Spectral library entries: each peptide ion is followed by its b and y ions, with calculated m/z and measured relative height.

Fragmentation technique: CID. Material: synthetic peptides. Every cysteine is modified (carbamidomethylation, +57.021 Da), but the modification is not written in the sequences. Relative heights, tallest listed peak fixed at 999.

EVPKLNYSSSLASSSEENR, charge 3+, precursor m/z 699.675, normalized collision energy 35
{229.118, 27} [b2] {274.127, 5} [y4^2+] {284.179, 15} [b5^2+] {289.162, 57} [y2]
{326.171, 18} [b3] {341.200, 19} [b6^2+] {361.159, 17} [y6^2+] {404.675, 12} [y7^2+]
{418.204, 154} [y3] {440.194, 70} [y8^2+] {454.266, 18} [b4] {466.248, 36} [b8^2+]
{540.252, 30} [y10^2+] {547.247, 321} [y4] {553.280, 110} [b10^2+] {567.350, 55} [b5]
{583.768, 74} [y11^2+] {609.822, 419} [b11^2+] {627.284, 213} [y12^2+] {634.279, 504} [y5]
{645.340, 999} [b12^2+] {681.393, 887} [b6] {688.856, 762} [b13^2+] {708.815, 60} [y13^2+]
{721.311, 406} [y6] {732.372, 251} [b14^2+] {765.837, 32} [y14^2+] {775.888, 267} [b15^2+]
{808.343, 649} [y7] {822.379, 59} [y15^2+] {840.410, 260} [b16^2+] {844.456, 111} [b7]
{879.380, 476} [y8] {904.931, 265} [b17^2+] {931.488, 40} [b8] {961.953, 104} [b18^2+]
{984.487, 48} [y18^2+] {992.464, 67} [y9] {1018.520, 31} [b9] {1079.496, 19} [y10]
{1105.552, 53} [b10] {1166.528, 4} [y11] {1218.636, 31} [b11] {1253.560, 13} [y12]
{1289.674, 14} [b12]

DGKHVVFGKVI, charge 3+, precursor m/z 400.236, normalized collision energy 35
{132.102, 57} [y1] {151.079, 1} [b3^2+] {173.056, 14} [b2] {180.136, 1} [y3^2+]
{208.647, 2} [y4^2+] {219.608, 43} [b4^2+] {231.170, 83} [y2] {282.181, 84} [y5^2+]
{301.151, 26} [b3] {359.265, 29} [y3] {381.250, 25} [y7^2+] {392.211, 15} [b7^2+]
{416.287, 186} [y4] {438.210, 166} [b4] {449.779, 26} [y8^2+] {513.827, 24} [y9^2+]
{534.303, 281} [b10^2+] {537.278, 451} [b5] {542.337, 48} [y10^2+] {563.355, 999} [y5]
{636.346, 71} [b6] {662.424, 120} [y6] {761.492, 5} [y7] {783.415, 13} [b7]
{840.436, 12} [b8] {898.551, 1} [y8] {968.531, 1} [b9]

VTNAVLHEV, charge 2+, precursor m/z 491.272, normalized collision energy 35
{201.123, 380} [b2] {247.129, 36} [y2] {249.140, 6} [y4^2+] {315.166, 75} [b3]
{334.192, 8} [y6^2+] {368.211, 56} [b7^2+] {384.188, 363} [y3] {386.203, 403} [b4]
{391.214, 129} [y7^2+] {432.732, 947} [b8^2+] {441.738, 161} [y8^2+] {485.272, 60} [b5]
{497.272, 276} [y4] {596.340, 629} [y5] {598.356, 159} [b6] {667.377, 270} [y6]
{735.415, 122} [b7] {781.420, 999} [y7] {864.457, 523} [b8] {882.468, 124} [y8]

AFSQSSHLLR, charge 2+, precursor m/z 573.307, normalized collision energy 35
{175.119, 479} [y1] {219.113, 239} [b2] {288.203, 284} [y2] {306.145, 68} [b3]
{313.193, 38} [y5^2+] {373.167, 110} [b7^2+] {401.287, 217} [y3] {420.738, 103} [y7^2+]
{429.709, 12} [b8^2+] {434.203, 143} [b4] {464.254, 999} [y8^2+] {486.251, 138} [b9^2+]
{521.235, 80} [b5] {537.788, 650} [y9^2+] {538.346, 454} [y4] {625.378, 295} [y5]
{712.410, 608} [y6] {745.326, 139} [b7] {840.469, 237} [y7] {858.410, 230} [b8]
{927.501, 478} [y8] {971.495, 234} [b9]

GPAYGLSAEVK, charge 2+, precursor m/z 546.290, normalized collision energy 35
{155.081, 10} [b2] {226.119, 145} [b3] {246.181, 100} [y2] {267.150, 1} [y5^2+]
{375.224, 33} [y3] {389.182, 224} [b4] {433.735, 14} [y8^2+] {446.203, 184} [b5]
{446.261, 184} [y4] {469.253, 34} [y9^2+] {517.779, 104} [y10^2+] {533.293, 281} [y5]
{559.287, 89} [b6] {646.320, 397} [b7] {646.377, 397} [y6] {703.398, 999} [y7]
{717.357, 37} [b8] {846.399, 143} [b9] {866.462, 436} [y8] {937.499, 182} [y9]
{945.468, 93} [b10] {1034.552, 1} [y10]

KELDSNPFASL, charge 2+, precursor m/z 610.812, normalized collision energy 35
{219.134, 352} [y2] {258.145, 8} [b2] {287.148, 3} [b5^2+] {290.171, 71} [y3]
{371.229, 52} [b3] {392.695, 10} [b7^2+] {437.239, 16} [y4] {466.230, 42} [b8^2+]
{486.256, 80} [b4] {501.748, 234} [b9^2+] {534.292, 492} [y5] {545.264, 999} [b10^2+]
{573.288, 90} [b5] {648.335, 74} [y6] {687.331, 402} [b6] {735.367, 51} [y7]
{784.384, 23} [b7] {850.394, 59} [y8] {931.452, 249} [b8] {963.478, 28} [y9]
{1002.489, 893} [b9] {1089.521, 98} [b10] {1092.521, 2} [y10]